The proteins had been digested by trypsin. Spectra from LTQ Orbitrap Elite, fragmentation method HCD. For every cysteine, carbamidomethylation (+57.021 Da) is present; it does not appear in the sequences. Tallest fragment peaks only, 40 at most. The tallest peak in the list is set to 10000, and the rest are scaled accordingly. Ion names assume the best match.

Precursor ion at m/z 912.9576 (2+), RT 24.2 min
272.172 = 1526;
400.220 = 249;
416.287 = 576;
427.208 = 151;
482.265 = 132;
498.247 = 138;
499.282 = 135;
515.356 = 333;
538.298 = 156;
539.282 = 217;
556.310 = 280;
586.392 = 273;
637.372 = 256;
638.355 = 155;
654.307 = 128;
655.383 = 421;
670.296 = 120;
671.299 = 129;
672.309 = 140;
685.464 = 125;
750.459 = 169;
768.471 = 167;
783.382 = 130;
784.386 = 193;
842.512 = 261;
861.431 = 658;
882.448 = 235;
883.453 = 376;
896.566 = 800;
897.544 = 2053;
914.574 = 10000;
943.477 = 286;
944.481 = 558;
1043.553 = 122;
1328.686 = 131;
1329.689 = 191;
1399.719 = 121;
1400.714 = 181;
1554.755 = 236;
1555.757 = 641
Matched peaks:
272.17: y2 +PR
943.48: y9
427.21: b4
498.25: b5 +A
670.30: b7 +GD
783.38: b8 +L
882.45: b9 +V
ID: FAAHAGDLVPAPGHPDPR (90%)
Mods: none; Molecular formula: C82H121N25O23; Calculated mass: 1823.9067 Da; Error: -3.3 ppm; Backbone bonds with an ion: 6 of 17; Measured neutral mass: 1823.901 Da; Stretches of unproven order: F1-H4, G6-D7, P10-D16, P17-R18